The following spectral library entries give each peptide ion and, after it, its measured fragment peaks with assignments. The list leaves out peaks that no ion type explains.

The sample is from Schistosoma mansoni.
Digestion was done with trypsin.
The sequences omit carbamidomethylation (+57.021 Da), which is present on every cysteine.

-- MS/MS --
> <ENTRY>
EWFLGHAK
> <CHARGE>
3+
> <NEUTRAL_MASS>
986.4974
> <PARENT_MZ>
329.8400
Peak m/z	I(rel)	assignment
84.045	0.14	immonium E-H2O
84.081	0.12	immonium K-NH3
86.097	0.80	immonium L/I
110.071	0.21	immonium H
120.081	1.00	immonium F
129.102	0.10	y1-H2O+
130.086	0.06	y1-NH3+
143.118	0.20	int. LG-CO
147.112	0.09	y1+
159.091	0.10	immonium W
167.092	0.04	int. GH-CO
171.112	0.04	int. LG
195.087	0.17	int. GH
201.123	0.03	y2-NH3+
209.103	0.05	int. HA
218.149	0.09	y2+
233.164	0.13	int. FL-CO
261.158	0.02	int. FL
266.124	0.10	int. GHA
298.117	0.02	b2-H2O+
308.171	0.08	int. LGH
355.207	0.09	y3+
379.207	0.03	int. LGHA
412.229	0.25	y4+
525.312	0.13	y5+
Probability correct: 0.99